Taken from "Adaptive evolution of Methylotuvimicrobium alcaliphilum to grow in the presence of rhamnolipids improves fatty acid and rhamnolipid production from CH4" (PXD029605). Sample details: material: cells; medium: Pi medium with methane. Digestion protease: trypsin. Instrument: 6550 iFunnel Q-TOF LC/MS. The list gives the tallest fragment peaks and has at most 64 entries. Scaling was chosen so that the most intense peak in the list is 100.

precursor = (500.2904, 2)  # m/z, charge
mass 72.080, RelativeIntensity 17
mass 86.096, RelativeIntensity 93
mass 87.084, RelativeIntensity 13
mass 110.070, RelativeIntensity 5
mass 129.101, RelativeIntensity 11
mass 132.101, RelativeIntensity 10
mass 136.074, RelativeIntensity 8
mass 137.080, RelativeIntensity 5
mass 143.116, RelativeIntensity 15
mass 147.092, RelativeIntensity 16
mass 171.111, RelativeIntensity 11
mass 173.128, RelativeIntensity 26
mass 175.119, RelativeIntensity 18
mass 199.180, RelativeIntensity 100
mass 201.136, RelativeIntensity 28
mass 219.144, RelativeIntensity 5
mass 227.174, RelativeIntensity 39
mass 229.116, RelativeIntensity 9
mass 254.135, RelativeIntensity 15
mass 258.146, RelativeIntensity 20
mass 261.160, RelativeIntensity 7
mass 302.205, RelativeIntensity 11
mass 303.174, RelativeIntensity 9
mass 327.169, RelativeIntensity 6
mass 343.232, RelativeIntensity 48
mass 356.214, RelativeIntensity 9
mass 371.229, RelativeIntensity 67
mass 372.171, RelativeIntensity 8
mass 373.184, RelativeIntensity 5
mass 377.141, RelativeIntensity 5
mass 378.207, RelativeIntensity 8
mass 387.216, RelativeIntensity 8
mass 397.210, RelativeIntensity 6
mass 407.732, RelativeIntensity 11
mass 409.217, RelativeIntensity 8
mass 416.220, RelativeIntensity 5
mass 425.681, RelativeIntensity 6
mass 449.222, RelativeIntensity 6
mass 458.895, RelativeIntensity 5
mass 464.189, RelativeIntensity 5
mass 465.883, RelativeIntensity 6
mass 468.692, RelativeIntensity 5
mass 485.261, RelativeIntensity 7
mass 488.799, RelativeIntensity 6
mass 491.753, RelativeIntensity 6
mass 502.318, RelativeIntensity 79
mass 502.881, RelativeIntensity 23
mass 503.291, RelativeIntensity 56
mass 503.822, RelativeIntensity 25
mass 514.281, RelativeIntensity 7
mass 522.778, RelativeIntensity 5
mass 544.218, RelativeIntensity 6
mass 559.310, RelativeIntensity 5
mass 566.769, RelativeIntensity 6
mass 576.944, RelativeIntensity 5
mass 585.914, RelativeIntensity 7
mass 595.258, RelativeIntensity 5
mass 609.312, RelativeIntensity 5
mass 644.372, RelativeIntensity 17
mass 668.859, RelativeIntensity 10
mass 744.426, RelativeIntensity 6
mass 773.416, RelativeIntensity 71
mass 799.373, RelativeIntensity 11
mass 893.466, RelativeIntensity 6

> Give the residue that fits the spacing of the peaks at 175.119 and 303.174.
With a residue mass of 128.059, glutamine (Q) matches the gap of 128.055.

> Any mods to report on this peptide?
Nope.

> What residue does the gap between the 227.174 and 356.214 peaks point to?
Gap: 129.040 | Match: glutamate (E) | Residue mass: 129.043

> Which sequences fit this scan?
#1 LIEELVQR [0.95]

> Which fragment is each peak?
72.080 is imm V | 86.096 is imm L/I | 175.119 is y1 | 199.180 is a2 | 227.174 is b2 | 303.174 is y2 | 356.214 is b3 | 378.207 is y6-H2O++ | 387.216 is y6++ | 485.261 is b4 | 644.372 is y5 | 773.416 is y6

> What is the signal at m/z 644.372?
The peak at m/z 644.372 is the ion y5, which here means the last 5 residues (ELVQR), charge 1+.